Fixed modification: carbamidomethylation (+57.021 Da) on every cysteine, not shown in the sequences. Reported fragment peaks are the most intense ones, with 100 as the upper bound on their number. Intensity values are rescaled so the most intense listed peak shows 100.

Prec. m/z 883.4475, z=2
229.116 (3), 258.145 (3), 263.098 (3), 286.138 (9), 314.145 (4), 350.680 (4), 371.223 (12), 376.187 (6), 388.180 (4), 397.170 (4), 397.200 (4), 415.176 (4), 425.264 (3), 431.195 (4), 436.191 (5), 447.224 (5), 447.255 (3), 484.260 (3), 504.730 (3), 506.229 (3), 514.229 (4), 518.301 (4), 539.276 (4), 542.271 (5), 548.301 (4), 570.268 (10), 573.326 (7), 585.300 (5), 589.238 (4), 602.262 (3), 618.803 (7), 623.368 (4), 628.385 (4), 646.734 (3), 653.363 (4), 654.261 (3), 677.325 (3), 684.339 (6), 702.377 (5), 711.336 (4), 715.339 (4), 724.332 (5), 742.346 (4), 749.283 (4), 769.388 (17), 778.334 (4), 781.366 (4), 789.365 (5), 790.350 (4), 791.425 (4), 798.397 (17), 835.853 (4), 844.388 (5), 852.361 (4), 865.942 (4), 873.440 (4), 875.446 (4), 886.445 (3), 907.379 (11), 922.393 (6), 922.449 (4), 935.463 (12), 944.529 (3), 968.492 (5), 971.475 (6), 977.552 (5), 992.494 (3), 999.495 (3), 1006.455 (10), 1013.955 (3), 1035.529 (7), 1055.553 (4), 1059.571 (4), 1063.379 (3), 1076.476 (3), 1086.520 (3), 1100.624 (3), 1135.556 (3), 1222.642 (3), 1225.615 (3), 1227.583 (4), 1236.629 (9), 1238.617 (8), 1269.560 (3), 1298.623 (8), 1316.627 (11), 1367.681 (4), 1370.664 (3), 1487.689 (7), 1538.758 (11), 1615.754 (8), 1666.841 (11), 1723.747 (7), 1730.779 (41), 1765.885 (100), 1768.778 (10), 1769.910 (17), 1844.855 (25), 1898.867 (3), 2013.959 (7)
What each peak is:
m/z 229.116: b2
m/z 258.145: a3
m/z 286.138: b3
m/z 447.255: y4
m/z 548.301: y5
m/z 618.803: y11^2
m/z 684.339: y12^2
m/z 769.388: y14^2
m/z 781.366: y7-NH3
m/z 798.397: y7
m/z 935.463: y8
m/z 968.492: b9
m/z 1135.556: y10
m/z 1236.629: y11
m/z 1367.681: y12
m/z 1666.841: y15
m/z 1765.885: precursor
Peptide: VEGLMTTVHSYTATQK (0.99)
PTMs: none
Calculated monoisotopic mass: 1764.8716 Da
Mass error: +5.0 ppm
Bonds covered: 10 of 15
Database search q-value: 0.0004
Organism: Mus musculus
Observed mass: 1764.880 Da
Termini: one end was not made by the enzyme
Stretches of unproven order: T7-V8, S10-Y11, A13-K16

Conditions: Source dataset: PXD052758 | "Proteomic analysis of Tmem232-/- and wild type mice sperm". Source organism: Mus musculus. Sample conditions: material: sperm from caudal epididymis; time: 8 weeks old; multiplexed genotypes: Tmem232 knockout and wild type. The digestion used trypsin. Instrument for these spectra: timsTOF Pro. These are deconvoluted peaks, so an ion of higher charge, the precursor included, can appear at its 1+ m/z.